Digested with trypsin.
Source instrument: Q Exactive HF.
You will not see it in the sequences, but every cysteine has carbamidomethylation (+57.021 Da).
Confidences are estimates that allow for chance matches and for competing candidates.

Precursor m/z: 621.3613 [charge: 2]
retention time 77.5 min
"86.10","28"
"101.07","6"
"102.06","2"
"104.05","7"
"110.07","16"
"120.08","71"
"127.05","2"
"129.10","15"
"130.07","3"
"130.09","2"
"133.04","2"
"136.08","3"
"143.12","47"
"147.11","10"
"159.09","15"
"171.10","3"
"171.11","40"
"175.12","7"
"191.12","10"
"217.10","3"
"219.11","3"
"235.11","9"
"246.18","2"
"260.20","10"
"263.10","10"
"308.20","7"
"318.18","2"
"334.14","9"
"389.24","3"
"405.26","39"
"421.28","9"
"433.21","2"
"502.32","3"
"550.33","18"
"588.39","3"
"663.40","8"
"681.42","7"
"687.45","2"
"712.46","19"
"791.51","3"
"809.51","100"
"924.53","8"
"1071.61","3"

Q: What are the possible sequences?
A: VAFDPPILELK - 0.99

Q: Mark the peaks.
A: 86.10 L/I immonium | 102.06 E immonium | 120.08 F immonium | 129.10 y1-H2O | 130.09 y1-NH3 | 143.12 a2 | 147.11 y1 | 171.11 b2 | 191.12 int. AF-CO | 219.11 int. AF | 235.11 int. FD-CO | 260.20 y2 | 263.10 int. FD | 308.20 int. PPI | 318.18 b3 | 334.14 int. AFD | 389.24 y3 | 405.26 y7^2+ | 421.28 int. PPIL | 433.21 b4 | 502.32 y4 | 550.33 int. PPILE | 663.40 int. PPILEL | 712.46 y6 | 791.51 y7-H2O | 809.51 y7 | 924.53 y8 | 1071.61 y9

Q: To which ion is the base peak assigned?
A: m/z 809.51 = y7; the last 7 residues (PPILELK), charge 1+.

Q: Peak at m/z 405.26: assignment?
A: The peak at m/z 405.26 belongs to y7^2+, i.e. the last 7 residues (PPILELK), charge 2+.

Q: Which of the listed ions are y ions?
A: y1, y2, y3, y4, y6, y7, y8 and y9.